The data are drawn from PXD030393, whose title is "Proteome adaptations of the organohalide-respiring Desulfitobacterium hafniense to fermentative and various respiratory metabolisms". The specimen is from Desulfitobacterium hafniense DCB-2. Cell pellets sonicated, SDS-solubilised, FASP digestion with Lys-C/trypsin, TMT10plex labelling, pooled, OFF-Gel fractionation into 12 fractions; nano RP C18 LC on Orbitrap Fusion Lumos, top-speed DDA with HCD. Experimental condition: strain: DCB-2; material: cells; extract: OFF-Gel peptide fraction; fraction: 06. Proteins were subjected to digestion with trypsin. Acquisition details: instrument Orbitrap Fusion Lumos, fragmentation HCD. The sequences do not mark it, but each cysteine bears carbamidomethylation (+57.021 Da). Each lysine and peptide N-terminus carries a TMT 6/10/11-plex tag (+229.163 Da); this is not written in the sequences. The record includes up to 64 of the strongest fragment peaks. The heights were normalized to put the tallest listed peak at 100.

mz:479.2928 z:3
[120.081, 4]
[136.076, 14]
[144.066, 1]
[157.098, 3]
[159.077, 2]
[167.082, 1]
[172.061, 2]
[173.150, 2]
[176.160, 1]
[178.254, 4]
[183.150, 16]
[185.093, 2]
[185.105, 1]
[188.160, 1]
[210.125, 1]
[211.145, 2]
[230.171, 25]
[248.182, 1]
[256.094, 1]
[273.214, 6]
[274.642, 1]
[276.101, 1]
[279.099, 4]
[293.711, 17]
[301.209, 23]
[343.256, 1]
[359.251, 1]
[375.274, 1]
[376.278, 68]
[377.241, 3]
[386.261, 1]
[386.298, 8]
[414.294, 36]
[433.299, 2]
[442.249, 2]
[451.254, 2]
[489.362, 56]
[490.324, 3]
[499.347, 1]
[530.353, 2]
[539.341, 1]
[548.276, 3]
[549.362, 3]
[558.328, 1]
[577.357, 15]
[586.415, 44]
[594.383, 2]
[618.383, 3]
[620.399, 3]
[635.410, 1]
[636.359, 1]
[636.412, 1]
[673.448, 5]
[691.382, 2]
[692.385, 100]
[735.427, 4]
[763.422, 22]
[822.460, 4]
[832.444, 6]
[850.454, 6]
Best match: AIYDASPLK (prob. 99%)
Elemental formula: C61[13C]8H112N12[15N]2O18; Theoretical neutral mass: 1434.8488 Da; Error: +5.4 ppm; Explained intensity: 89%; Cleavages seen: 8 of 8; Source protein: Peptidase U62 modulator of DNA gyrase (Dhaf_4088, B8FT81); Species: Desulfitobacterium hafniense; Order taken from the database: none
Labelled peaks: y1 = 376.278, y2 = 489.362, y3 = 586.415, y3 2+ = 293.711, y4 = 673.448, b1 = 301.209, b2 = 414.294, b3 = 577.357, b4 = 692.385, b5 = 763.422, b6 = 850.454, y1-NH3 = 359.251, b6-H2O = 832.444, a1 = 273.214, a2 = 386.298, a3 = 549.362, a5 = 735.427, a6 = 822.460, internal SP-CO = 157.098, internal AS = 159.077, internal SP-H2O = 167.082, internal PL-CO = 183.150, internal SP = 185.093, internal PL = 211.145, internal YD = 279.099, imm Y = 136.076, whole tag = 230.171